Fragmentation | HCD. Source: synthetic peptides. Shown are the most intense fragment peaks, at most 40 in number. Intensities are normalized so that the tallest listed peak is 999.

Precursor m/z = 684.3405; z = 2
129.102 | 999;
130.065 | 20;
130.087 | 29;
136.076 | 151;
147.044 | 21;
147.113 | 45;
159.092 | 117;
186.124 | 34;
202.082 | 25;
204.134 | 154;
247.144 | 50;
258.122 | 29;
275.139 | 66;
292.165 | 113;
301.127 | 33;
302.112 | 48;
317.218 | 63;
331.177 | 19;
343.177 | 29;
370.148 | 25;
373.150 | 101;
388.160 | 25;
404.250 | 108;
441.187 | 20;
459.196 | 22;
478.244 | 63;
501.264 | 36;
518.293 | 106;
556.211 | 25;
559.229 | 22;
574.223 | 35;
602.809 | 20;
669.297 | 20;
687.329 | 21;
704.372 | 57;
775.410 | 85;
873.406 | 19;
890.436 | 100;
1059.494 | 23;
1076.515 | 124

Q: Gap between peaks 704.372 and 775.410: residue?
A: A gap of 71.038 fits alanine (A), residue mass 71.037.

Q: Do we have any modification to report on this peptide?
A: Negative.

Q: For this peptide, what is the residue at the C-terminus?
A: It is lysine (K).

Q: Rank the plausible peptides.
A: {"YKWDAWNSLGK": "confident, 99%"}

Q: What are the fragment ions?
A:
129.102 → y1-H2O
130.087 → y1-NH3
136.076 → Y immonium
147.113 → y1
159.092 → W immonium
186.124 → y2-H2O
202.082 → internal NS
204.134 → y2
258.122 → internal AW
275.139 → b2-NH3
292.165 → b2
301.127 → internal WN
302.112 → internal WD
317.218 → y3
370.148 → internal WNS-H2O
373.150 → internal WDA
388.160 → internal WNS
404.250 → y4
459.196 → internal AWNS
478.244 → b3
501.264 → y5-NH3
518.293 → y5
559.229 → internal WDAW
602.809 → y10++
704.372 → y6
775.410 → y7
873.406 → y8-NH3
890.436 → y8
1059.494 → y9-NH3
1076.515 → y9

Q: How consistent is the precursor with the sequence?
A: The calculated value is m/z 684.3408, and the resulting error is -0.4 ppm.